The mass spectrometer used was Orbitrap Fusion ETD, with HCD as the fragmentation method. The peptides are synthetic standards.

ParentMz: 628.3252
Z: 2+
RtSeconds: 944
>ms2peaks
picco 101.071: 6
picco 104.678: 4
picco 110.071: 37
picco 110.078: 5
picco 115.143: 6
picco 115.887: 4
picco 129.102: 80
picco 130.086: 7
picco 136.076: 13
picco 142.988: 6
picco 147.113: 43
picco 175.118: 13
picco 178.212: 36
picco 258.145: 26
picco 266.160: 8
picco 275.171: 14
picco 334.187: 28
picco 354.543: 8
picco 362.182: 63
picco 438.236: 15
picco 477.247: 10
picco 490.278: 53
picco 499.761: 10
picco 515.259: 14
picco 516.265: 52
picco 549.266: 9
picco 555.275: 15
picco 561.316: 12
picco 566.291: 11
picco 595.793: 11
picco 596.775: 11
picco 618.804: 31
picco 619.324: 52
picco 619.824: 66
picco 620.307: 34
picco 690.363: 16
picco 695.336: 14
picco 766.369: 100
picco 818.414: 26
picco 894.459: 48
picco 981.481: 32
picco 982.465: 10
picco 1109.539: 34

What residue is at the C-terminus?
Lysine (K).

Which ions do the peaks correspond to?
147.113 y1+ +K; 275.171 y2+ +Q; 438.236 y3+ +Y; 566.291 y4+ +Q; 695.336 y5+ +E; 766.369 y6+ +A; 894.459 y7+ +K; 516.265 y8++ +H; 362.182 b3+ +(pyro)-QLH; 490.278 b4+ +K; 561.316 b5+ +A; 690.363 b6+ +E; 818.414 b7+ +Q; 981.481 b8+ +Y; 1109.539 b9+ +Q; 555.275 b9++; 129.102 y1-H2O+; 130.086 y1-NH3+; 258.145 y2-NH3+; 549.266 y4-NH3+; 334.187 a3+; 619.324 precursor-H2O++; 266.160 int HK; 101.071 immonium Q; 110.071 immonium H; 136.076 immonium Y; 619.824 precursor-H2O++ isotope

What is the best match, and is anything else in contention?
{"(pyro)-QLHKAEQYQK": 0.99}

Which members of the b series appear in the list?
b3, b4, b5, b6, b7, b8 and b9.

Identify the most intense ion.
Identity of m/z 766.369: y6+ - the last 6 residues (AEQYQK), charge 1+.